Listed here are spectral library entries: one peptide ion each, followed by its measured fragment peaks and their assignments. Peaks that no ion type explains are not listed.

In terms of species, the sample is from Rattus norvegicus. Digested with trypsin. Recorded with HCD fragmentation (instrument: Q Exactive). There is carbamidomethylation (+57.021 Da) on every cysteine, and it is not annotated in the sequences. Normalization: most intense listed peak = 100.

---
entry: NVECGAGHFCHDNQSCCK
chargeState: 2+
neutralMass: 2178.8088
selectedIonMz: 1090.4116
ions:
  186.124: 100  # a2
  1355.501: 77  # y10
  214.120: 76  # b2
  307.141: 68  # y2
  796.305: 68  # y6
  554.205: 66  # y4
  825.347: 55  # b8
  1549.571: 49  # y12
  911.326: 44  # y7
  1048.380: 44  # y8
  467.176: 34  # y3
  1081.421: 32  # precursor-H2O^2+
Confidence: confident, 99%